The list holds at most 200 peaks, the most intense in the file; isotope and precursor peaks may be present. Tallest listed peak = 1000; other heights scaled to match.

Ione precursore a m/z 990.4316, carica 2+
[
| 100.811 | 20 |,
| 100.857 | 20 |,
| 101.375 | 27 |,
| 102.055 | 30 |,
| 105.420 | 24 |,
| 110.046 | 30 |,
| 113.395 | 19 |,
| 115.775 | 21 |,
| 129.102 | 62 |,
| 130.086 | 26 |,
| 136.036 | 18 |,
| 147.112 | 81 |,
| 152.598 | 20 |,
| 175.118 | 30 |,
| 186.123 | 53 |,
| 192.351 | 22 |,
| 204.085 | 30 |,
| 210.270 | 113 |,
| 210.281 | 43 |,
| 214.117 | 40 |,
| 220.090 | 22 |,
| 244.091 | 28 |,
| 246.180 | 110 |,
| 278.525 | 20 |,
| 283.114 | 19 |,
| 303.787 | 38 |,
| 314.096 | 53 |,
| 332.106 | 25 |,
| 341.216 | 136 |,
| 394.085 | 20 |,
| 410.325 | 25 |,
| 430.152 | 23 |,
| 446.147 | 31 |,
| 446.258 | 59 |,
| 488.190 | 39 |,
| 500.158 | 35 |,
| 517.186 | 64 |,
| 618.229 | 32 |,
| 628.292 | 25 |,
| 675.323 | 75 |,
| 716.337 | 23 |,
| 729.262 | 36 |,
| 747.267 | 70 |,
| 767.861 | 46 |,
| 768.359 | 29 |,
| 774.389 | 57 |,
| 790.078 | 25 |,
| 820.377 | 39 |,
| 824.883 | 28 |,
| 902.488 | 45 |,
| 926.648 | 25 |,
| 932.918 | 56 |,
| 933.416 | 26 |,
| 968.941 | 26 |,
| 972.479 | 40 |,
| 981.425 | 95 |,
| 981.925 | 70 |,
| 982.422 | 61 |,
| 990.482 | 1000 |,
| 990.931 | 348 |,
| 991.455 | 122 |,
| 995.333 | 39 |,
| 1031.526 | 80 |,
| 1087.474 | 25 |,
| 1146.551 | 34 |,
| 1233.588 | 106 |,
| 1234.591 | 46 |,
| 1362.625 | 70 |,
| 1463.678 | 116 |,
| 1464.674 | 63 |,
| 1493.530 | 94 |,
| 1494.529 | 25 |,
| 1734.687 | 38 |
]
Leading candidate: DSENATESDEKVNDAEVK (99%)
Chemical formula: C78H126N22O38
Backbone bonds with an ion: 14 of 17
From protein: Protein DEK-like (LOC116304107, A0A6P8ITV5)
Protein positions: 25-42
Explained peaks: 1463.678 = y13 | 246.180 = y2 | 1233.588 = y11 | 981.425 = precursor-H2O++ | 147.112 = y1 | 1031.526 = y9 | 675.323 = y6 | 747.267 = b7 | 1362.625 = y12 | 981.925 = precursor-H2O++ M+1 | 517.186 = b5 | 1464.674 = y13 M+1 | 129.102 = y1-H2O | 982.422 = precursor-H2O++ M+2 | 446.258 = y4 | 774.389 = y7 | 932.918 = y17++ | 186.123 = int(VN-CO) | 314.096 = b3-H2O | 1234.591 = y11 M+1 | 767.861 = y14++ | 902.488 = y8 | 214.117 = int(VN) | 1734.687 = b16 | 729.262 = b7-H2O | 500.158 = b5-NH3 | 1146.551 = y10 | 618.229 = b6 | 446.147 = b4 | 102.055 = Imm-E | 768.359 = y14++ M+1 | 824.883 = y15++ | 244.091 = int(EN) | 933.416 = y17++ M+1 | 130.086 = y1-NH3 | 332.106 = b3 | 430.152 = int(NDAE)

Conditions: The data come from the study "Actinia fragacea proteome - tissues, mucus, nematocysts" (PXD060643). The biological source of the sample is Actinia fragacea. Experimental condition: extract: SDT buffer protein extract, trypsin digest. The digestion used trypsin. Run on Q Exactive HF, fragmented with HCD.